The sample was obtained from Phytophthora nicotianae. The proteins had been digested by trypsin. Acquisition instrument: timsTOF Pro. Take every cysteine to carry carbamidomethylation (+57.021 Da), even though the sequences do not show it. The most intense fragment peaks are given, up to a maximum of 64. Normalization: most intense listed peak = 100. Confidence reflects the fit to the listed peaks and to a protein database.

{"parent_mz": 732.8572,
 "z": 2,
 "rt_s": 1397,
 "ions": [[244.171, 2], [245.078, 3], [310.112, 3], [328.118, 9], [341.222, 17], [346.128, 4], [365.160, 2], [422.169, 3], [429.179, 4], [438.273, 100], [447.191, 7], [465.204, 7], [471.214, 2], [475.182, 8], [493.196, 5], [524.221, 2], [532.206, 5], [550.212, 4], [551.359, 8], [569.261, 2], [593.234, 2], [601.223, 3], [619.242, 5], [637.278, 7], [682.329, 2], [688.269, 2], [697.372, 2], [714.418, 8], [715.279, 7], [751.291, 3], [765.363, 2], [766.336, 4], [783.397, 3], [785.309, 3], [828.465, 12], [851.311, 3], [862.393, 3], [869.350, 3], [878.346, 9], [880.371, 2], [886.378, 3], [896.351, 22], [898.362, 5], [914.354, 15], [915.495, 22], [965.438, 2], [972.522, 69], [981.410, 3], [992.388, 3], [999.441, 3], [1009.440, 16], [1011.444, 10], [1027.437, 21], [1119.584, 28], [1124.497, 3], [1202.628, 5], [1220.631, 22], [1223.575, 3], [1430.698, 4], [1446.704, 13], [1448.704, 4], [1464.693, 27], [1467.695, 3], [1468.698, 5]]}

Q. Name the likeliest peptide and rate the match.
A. EDTFGSNYIPPPK - near certain

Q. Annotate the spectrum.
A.
ion	m/z
y3+	341.222
y4+	438.273
y5+	551.359
y6+	714.418
y7+	828.465
y8+	915.495
y9+	972.522
y10+	1119.584
y11+	1220.631
b2+	245.078
b3+	346.128
b4+	493.196
b5+	550.212
b7+	751.291
b8+	914.354
b9+	1027.437
b10+	1124.497
y11-H2O+	1202.628
b3-H2O+	328.118
b4-H2O+	475.182
b5-H2O+	532.206
b6-H2O+	619.242
b8-H2O+	896.351
b9-H2O+	1009.440
a9+	999.441
int(GSNY)	422.169